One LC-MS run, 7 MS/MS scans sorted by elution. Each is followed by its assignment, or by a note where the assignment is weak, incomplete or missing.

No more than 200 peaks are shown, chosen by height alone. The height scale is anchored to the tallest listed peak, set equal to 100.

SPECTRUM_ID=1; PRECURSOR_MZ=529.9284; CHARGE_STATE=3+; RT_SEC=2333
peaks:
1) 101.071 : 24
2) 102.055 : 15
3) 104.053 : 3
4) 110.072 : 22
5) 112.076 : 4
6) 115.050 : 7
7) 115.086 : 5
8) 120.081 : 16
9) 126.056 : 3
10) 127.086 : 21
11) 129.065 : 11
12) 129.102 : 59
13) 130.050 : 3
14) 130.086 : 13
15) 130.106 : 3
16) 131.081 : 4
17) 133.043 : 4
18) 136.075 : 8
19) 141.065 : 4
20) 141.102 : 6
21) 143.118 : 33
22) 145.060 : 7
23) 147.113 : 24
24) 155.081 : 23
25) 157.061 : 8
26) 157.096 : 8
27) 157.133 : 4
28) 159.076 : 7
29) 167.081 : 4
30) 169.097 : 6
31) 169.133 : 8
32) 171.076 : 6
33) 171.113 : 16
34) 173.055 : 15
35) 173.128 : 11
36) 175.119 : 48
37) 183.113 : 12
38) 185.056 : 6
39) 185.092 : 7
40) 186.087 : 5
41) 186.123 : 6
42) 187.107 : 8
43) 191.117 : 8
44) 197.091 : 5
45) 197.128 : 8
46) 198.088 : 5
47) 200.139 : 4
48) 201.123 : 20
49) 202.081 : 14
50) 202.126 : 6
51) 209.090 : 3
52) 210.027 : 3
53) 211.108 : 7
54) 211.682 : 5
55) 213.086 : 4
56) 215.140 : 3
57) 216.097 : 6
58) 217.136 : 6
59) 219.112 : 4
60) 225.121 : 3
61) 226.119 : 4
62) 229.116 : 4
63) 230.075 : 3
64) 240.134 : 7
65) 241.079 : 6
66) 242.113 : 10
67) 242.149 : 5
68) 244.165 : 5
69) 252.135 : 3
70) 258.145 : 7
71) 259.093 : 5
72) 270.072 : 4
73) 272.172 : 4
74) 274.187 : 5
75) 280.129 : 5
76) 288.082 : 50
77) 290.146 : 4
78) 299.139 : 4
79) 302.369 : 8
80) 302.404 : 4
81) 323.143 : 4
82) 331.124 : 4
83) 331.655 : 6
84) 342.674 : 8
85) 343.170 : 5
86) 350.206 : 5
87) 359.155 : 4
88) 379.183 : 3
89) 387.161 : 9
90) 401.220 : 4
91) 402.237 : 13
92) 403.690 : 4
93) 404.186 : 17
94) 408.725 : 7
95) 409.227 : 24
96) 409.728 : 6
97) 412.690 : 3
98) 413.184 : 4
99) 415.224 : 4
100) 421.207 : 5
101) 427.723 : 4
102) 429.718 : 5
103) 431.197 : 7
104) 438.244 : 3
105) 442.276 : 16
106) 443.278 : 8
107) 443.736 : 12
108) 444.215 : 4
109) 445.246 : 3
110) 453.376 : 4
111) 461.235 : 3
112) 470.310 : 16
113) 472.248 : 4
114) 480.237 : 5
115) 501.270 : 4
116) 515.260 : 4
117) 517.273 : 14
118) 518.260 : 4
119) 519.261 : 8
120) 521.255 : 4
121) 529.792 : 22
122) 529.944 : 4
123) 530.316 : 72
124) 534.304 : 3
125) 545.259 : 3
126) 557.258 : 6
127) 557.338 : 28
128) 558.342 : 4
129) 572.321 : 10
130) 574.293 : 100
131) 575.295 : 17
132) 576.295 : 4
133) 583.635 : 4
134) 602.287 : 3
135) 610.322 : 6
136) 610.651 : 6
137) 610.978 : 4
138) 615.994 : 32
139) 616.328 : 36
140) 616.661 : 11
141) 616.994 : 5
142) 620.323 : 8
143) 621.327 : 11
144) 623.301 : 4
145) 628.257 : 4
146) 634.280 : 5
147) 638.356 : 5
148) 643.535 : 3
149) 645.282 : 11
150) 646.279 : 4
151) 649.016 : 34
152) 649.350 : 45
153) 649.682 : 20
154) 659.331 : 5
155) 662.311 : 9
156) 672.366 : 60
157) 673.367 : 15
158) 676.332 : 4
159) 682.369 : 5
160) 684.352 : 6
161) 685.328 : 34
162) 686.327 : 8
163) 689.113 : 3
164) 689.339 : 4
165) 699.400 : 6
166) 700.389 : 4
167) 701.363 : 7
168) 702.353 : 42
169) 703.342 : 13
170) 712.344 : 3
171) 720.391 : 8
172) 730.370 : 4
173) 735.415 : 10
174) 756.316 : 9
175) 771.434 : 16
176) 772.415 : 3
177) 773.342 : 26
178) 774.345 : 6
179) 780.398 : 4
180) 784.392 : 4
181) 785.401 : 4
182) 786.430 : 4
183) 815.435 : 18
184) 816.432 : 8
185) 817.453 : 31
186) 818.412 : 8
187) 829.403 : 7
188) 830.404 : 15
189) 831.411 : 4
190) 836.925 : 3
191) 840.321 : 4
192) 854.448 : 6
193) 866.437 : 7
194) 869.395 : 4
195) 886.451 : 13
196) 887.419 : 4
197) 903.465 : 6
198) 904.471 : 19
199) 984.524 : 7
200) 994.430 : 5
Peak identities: y1 +K = 147.113, y8^2 = 443.736, y9^2 +G = 472.248, y14^2 = 702.353, b2 +SP = 185.092, b3 +G = 242.113, b7 = 645.282, y1-H2O = 129.102, y1-NH3 = 130.086, y2-H2O = 200.139, y2-NH3 = 201.123, b2-H2O = 167.081, b7-NH3 = 628.257, a2 = 157.096, E immonium = 102.055, M immonium = 104.053, y1-H2O iso1 = 130.106, y2-NH3 iso1 = 202.126, b7 iso1 = 646.279
Best hit: SPGASMNGLEEPSIAK
Certainty: high
Competing matches: none

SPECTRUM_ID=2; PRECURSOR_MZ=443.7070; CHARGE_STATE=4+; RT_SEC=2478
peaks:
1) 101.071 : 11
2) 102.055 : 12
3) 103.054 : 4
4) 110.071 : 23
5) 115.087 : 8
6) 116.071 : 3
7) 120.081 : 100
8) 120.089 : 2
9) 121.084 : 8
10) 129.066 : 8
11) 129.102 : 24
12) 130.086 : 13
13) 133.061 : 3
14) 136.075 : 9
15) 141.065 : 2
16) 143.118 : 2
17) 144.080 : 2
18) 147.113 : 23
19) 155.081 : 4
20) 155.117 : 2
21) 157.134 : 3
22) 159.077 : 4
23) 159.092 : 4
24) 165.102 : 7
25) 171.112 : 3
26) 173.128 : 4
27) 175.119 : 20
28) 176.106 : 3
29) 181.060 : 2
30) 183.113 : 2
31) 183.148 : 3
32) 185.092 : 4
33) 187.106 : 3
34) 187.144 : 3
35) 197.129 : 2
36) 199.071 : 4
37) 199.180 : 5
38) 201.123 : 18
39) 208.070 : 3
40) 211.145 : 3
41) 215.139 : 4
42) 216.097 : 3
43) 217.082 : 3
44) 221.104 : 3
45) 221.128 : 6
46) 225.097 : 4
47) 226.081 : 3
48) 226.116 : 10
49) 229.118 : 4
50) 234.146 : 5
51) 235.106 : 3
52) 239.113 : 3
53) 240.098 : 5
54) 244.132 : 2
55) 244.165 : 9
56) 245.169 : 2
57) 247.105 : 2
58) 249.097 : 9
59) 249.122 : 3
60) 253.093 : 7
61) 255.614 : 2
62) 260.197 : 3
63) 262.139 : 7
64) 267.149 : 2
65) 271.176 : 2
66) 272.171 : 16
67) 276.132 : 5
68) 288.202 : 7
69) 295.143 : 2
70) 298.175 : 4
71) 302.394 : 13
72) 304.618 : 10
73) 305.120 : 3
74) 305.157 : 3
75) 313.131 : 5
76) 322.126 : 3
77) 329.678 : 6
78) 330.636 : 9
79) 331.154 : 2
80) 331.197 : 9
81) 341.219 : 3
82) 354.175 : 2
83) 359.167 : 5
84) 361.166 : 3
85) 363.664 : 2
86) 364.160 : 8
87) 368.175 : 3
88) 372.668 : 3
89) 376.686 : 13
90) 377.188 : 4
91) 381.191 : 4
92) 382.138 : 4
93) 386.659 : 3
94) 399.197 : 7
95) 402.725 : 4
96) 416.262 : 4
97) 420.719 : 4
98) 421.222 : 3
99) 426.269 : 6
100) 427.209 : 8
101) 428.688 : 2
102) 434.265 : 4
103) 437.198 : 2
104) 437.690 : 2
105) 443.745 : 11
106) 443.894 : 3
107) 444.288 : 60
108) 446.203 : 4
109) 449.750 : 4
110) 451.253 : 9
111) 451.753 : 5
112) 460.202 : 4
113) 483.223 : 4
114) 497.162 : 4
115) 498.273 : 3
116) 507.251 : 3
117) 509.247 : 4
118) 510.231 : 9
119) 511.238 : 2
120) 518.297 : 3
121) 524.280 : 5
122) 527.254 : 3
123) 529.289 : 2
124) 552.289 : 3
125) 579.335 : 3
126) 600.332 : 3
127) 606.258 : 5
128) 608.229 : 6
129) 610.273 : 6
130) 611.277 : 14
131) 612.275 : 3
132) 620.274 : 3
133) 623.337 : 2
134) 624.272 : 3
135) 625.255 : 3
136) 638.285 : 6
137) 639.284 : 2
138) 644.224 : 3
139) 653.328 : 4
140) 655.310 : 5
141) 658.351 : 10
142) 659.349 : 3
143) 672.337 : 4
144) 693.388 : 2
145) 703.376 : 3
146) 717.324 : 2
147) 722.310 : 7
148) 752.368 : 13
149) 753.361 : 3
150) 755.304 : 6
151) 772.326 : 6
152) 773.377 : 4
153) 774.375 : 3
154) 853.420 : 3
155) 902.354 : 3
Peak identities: y1 +K = 147.113, y2 +D = 262.139, y3 +H = 399.197, y4 +Q = 527.254, y5 +Q = 655.310, y6 +P = 752.368, y6^2 = 376.686, y7 +T = 853.420, y7^2 = 427.209, b2 +KD = 244.132, b3 +H = 381.191, b4 +E = 510.231, b4^2 = 255.614, b5 +D = 625.255, b5^2 = 313.131, b6 +F = 772.326, b6^2 = 386.659, b7^2 +F = 460.202, y1-H2O = 129.102, y1-NH3 = 130.086, y4-H2O = 509.247, y5-NH3 = 638.285, y6-NH3^2 = 368.175, b2-H2O = 226.116, b3-NH3 = 364.160, b4-NH3^2 = 247.105, b5-NH3 = 608.229, b5-NH3^2 = 304.618, b6-NH3 = 755.304, b7-NH3 = 902.354, internal-FT-CO = 221.128, internal-DH-CO = 225.097, internal-FT = 249.122, internal-DH = 253.093, internal-FF-CO = 267.149, internal-FF = 295.143, internal-PQQ = 354.175, internal-DHE = 382.138, internal-DHED = 497.162, internal-PQQHD = 606.258, Q immonium = 101.071, E immonium = 102.055, H immonium = 110.071, F immonium = 120.081, F immonium iso1 = 121.084, b5-NH3^2 iso1 = 305.120, y6^2 iso1 = 377.188, b4 iso1 = 511.238, y5-NH3 iso1 = 639.284, y6 iso1 = 753.361
Best hit: KDHEDFFTPQQHDK
Certainty: very high
Competing matches: none

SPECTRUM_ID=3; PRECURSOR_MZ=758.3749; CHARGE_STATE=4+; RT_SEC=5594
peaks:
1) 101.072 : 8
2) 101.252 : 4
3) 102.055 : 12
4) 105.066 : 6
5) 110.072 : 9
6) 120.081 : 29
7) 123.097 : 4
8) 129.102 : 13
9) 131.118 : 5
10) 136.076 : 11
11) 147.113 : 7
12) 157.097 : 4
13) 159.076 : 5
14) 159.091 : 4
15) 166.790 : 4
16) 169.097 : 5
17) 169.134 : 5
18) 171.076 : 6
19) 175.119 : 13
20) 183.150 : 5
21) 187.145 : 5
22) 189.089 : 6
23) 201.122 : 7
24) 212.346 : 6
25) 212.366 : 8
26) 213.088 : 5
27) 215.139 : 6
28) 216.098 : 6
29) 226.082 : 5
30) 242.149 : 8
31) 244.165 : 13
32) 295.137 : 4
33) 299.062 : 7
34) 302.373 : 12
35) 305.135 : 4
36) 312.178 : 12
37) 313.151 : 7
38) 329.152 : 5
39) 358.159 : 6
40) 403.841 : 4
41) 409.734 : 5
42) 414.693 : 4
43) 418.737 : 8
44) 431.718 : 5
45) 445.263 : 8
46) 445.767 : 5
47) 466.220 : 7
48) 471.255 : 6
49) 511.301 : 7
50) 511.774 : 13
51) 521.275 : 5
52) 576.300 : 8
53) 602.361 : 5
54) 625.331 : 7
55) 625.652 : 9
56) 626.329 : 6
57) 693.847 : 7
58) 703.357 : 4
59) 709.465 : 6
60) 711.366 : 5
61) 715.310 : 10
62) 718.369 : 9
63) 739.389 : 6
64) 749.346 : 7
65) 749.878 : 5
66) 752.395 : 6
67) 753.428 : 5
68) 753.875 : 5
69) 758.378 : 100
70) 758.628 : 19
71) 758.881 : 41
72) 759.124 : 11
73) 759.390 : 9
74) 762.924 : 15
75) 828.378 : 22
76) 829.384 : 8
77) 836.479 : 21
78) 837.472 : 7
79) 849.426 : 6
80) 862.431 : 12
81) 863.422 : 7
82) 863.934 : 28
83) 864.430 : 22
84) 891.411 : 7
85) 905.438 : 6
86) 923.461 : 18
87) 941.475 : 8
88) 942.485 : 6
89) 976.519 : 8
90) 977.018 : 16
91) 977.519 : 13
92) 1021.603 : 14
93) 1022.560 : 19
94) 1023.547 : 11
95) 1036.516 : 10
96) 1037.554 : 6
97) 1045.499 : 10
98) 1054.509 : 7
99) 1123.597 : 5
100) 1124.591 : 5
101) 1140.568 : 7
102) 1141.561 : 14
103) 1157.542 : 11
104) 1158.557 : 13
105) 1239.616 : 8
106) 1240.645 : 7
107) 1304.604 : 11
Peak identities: y1 +K = 147.113, y2 +P = 244.165, y5 +TTR = 602.361, y7 +PH = 836.479, y7^2 = 418.737, y11 = 1239.616, y12^2 +F = 693.847, y15^2 +PDK = 863.934, y15^3 = 576.300, y16^3 +F = 625.331, y18^2 +SE = 1045.499, y20^2 +LI = 1158.557, y22^3 +DD = 849.426, b6 = 715.310, b6^2 = 358.159, b7 +L = 828.378, b7^2 = 414.693, b8 +I = 941.475, b8^2 = 471.255, b10 +SE = 1157.542, b11 +F = 1304.604, y1-H2O = 129.102, y4-H2O^2 = 242.149, y7-H2O^2 = 409.734, y18-H2O^2 = 1036.516, b8-H2O = 923.461, precursor-H2O^4 = 753.875, precursor^4 = 758.378, E immonium = 102.055, H immonium = 110.072, F immonium = 120.081, precursor^4 iso1 = 758.628, precursor^4 iso2 = 758.881, precursor^4 iso3 = 759.124, b7 iso1 = 829.384, y7 iso1 = 837.472, y15^2 iso1 = 864.430, b8 iso1 = 942.485
Best hit: DRVNDDLISEFPDKFGSC(cam)VPHTTRPK
Certainty: high
Competing matches: none

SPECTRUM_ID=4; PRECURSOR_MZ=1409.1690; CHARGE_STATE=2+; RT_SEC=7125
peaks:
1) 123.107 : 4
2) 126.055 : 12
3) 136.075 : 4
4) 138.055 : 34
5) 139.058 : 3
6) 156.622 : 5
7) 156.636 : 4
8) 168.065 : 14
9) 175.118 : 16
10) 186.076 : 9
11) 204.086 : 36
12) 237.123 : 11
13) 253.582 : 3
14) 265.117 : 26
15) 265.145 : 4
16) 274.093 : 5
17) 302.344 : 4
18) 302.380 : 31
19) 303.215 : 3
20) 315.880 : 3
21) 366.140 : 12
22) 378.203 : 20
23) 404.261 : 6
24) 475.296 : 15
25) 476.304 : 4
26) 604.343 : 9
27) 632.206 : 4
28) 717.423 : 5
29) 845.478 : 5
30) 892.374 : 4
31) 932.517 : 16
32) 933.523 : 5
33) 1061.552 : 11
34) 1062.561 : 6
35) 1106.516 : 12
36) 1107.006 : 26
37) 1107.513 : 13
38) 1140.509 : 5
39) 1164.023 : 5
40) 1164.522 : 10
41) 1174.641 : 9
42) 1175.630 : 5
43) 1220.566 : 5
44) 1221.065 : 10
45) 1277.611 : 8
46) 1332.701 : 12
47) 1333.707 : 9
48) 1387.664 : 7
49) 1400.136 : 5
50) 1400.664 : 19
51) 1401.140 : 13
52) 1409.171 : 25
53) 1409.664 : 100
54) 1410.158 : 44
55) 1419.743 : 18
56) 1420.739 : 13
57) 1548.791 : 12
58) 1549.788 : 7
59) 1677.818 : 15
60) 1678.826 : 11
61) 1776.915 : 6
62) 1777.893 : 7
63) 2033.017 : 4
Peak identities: y1 +R = 175.118, y2 +K = 303.215, y3 +T = 404.261, y4 +A = 475.296, y5 +E = 604.343, y6 +L = 717.423, y7 +Q = 845.478, y8 +S = 932.517, y9 +E = 1061.552, y10 +L = 1174.641, y12 +GT = 1332.701, y13 +S = 1419.743, y14 +E = 1548.791, y15 +E = 1677.818, y16 +V = 1776.915, y20^2 = 1106.516, y21^2 +D = 1164.023, y22^2 +L = 1220.566, b2 +TY = 265.117, b3 +L = 378.203, b10 = 1140.509, b8-H2O = 892.374, a2 = 237.123, precursor-H2O^2 = 1400.136, precursor-NH3^2 = 1400.664, precursor^2 = 1409.171, Y immonium = 136.075, y4 iso1 = 476.304, y8 iso1 = 933.523, y9 iso1 = 1062.561, y20^2 iso1 = 1107.006, y20^2 iso2 = 1107.513, y21^2 iso1 = 1164.522, y10 iso1 = 1175.630, y22^2 iso1 = 1221.065, y12 iso1 = 1333.707, y13 iso1 = 1420.739, y14 iso1 = 1549.788, y15 iso1 = 1678.826, y16 iso1 = 1777.893
Best hit: TYLLDGSC(cam)MVEESGTLESQLEATKR
Certainty: very high
Competing matches: none

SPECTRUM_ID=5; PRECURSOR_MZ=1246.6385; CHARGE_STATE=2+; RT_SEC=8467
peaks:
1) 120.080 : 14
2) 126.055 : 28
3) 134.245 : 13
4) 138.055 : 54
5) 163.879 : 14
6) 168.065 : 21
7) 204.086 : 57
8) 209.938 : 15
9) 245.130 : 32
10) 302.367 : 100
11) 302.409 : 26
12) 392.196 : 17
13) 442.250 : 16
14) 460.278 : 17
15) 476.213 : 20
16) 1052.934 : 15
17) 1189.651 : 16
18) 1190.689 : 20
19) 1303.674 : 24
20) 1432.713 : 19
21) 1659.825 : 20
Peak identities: y4 = 460.278, y11 = 1189.651, y13 +EN = 1432.713, y15 +NL = 1659.825, b2 +LM = 245.130, b3 +F = 392.196, b11 = 1303.674, y4-H2O = 442.250, internal-FVND = 476.213, F immonium = 120.080
Best hit: LMFVNDINLENSTLEEAVEALK
Certainty: high
Competing matches: none

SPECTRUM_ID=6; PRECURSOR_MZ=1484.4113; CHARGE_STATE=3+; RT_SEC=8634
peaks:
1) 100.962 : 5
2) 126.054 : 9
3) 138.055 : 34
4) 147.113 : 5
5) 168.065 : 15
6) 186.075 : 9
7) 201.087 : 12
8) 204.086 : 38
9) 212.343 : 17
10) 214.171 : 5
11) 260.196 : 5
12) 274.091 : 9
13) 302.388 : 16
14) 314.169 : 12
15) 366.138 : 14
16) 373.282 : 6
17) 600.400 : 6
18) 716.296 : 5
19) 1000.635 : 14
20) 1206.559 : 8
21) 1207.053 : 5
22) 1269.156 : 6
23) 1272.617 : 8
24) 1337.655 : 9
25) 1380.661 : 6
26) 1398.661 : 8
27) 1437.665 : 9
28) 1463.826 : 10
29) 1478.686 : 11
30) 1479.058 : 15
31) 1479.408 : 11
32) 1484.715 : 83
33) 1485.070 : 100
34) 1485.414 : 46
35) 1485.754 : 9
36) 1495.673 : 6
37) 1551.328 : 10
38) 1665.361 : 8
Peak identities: y1 +K = 147.113, y2 +L = 260.196, y3 +L = 373.282, y5 +NI = 600.400, y9 = 1000.635, y13 = 1463.826, b2 +AE = 201.087, b3 +L = 314.169, b21-H2O^2 = 1206.559, b21-H2O^2 iso1 = 1207.053
Best hit: AELFTQSC(cam)ADLDKWLHGLESQIQSDDYGKDLTSVNILLK
Certainty: low
Competing matches: none

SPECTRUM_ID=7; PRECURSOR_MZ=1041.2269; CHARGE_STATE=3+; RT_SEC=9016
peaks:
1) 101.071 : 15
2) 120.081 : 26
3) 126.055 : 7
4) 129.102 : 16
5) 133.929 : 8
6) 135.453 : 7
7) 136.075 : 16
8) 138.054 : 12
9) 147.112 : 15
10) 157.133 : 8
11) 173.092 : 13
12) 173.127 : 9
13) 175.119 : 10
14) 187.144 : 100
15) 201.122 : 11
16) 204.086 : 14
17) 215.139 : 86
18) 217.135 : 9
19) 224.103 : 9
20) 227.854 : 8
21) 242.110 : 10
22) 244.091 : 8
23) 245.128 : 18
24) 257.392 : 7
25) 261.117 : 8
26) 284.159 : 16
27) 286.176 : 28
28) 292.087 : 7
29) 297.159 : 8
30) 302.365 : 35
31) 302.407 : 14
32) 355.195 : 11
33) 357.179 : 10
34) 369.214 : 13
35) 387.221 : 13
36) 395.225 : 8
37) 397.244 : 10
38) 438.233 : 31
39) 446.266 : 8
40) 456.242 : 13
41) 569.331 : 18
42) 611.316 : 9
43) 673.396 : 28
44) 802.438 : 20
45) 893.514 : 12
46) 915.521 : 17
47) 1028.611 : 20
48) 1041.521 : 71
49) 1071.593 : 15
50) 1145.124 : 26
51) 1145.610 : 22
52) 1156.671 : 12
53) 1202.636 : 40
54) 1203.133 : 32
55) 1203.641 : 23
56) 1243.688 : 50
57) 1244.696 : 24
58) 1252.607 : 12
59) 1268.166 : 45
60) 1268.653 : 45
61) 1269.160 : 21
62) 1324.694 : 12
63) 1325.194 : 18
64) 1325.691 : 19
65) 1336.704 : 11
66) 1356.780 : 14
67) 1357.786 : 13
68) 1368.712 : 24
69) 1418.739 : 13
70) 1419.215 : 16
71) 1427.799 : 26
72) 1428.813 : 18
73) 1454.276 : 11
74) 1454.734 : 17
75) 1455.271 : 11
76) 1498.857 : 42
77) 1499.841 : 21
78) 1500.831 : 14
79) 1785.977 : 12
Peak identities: y1 +K = 147.112, y6 = 673.396, y7 +E = 802.438, y8 +L = 915.521, y9 +L = 1028.611, y10 +Q = 1156.671, y11 +S = 1243.688, y12 +L = 1356.780, y13 +A = 1427.799, y14 +A = 1498.857, y17 +SSI = 1785.977, y17^2 = 893.514, y20^2 +NEL = 1071.593, y21^2 +F = 1145.124, y22^2 +D = 1202.636, y23^2 +M = 1268.166, y24^2 +L = 1324.694, y26^2 +TS = 1418.739, y27^2 +A = 1454.276, b2 +TL = 215.139, b3 +A = 286.176, b4 +T = 387.221, y1-H2O = 129.102, b4-H2O = 369.214, b5-H2O = 456.242, b6-H2O = 569.331, a2 = 187.144, internal-AT = 173.092, internal-SL-CO = 173.127, internal-SL = 201.122, internal-LM-CO = 217.135, internal-NE = 244.091, internal-LM = 245.128, internal-NEL = 357.179, Q immonium = 101.071, F immonium = 120.081, y21^2 iso1 = 1145.610, y22^2 iso1 = 1203.133, y22^2 iso2 = 1203.641, y11 iso1 = 1244.696, y23^2 iso1 = 1268.653, y23^2 iso2 = 1269.160, y24^2 iso1 = 1325.194, y24^2 iso2 = 1325.691, y12 iso1 = 1357.786, y13 iso1 = 1428.813, y14 iso1 = 1499.841, y14 iso2 = 1500.831
Best hit: TLATSLMDFNELSSIAALSQLLEGLNNKK
Certainty: high
Competing matches: none

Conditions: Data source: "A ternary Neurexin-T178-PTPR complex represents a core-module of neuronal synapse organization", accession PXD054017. The study's record names Mus musculus and Rattus norvegicus. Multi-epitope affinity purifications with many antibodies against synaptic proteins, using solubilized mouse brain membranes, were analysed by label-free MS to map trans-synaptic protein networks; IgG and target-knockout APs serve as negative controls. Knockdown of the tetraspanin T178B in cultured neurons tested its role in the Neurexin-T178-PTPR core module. The sample: material: brain membrane fraction; treatment: none (input membranes); method: Q Exactive HF-X, HCD top25. The proteins were cleaved with trypsin. Fragmentation was carried out by HCD.